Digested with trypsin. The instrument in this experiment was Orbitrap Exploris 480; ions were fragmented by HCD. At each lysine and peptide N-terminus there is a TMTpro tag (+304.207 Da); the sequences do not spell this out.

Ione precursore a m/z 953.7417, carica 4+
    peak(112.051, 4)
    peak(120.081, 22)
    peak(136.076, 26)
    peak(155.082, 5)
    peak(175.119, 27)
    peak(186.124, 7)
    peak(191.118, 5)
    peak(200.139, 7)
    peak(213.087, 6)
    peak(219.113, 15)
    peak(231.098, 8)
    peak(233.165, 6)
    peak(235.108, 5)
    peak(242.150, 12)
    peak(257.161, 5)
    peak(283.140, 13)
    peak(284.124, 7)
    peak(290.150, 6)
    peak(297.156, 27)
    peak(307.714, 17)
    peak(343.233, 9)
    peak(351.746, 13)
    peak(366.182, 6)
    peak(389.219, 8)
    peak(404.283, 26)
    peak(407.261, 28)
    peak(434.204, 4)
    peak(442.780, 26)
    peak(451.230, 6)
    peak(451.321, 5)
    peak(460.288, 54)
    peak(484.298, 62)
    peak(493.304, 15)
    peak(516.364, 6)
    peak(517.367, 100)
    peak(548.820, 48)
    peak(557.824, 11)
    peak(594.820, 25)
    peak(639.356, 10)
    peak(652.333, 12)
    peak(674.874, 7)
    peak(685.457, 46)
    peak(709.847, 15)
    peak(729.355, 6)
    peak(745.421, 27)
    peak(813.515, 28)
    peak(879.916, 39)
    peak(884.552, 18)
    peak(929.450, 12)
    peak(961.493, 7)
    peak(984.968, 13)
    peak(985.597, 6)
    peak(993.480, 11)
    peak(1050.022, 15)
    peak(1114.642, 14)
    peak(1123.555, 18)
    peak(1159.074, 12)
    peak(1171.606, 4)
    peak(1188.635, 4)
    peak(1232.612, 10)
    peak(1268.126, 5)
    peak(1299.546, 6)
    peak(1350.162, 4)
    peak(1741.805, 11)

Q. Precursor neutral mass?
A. Take the m/z, subtract 1.00728, multiply what remains by 4, and you get 3810.938 Da.

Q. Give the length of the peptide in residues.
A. 32 residues long.

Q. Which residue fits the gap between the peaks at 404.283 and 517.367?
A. Observed 113.084, residue mass 113.084, matched to leucine or isoleucine (L/I).

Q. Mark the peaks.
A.
ion	m/z
F immonium	120.081
Y immonium	136.076
y1	175.119
internal-AF-CO	191.118
internal-TE-H2O	213.087
internal-AF	219.113
internal-TE	231.098
internal-YA	235.108
internal-IQ	242.150
y2-NH3	257.161
internal-AFA	290.150
internal-PAQ	297.156
internal-FAF	366.182
internal-FIQ	389.219
b1	404.283
y4	460.288
b2	517.367
y11²⁺	594.820
y12²⁺	652.333
b4	685.457
y13²⁺	709.847
y7	745.421
b5	813.515
y16²⁺	879.916
b6	884.552
y17²⁺	929.450
y9	961.493
y18-NH3²⁺	984.968
b7	985.597
y18²⁺	993.480
y19²⁺	1050.022
b8	1114.642
y20²⁺	1123.555
y21²⁺	1159.074
y11-NH3	1171.606
y11	1188.635
y22²⁺	1232.612
y23²⁺	1268.126
y16-NH3	1741.805

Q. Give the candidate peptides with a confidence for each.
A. VLPAQATEYAFAFIQVPQDDDARTDAVDSVVR (99%)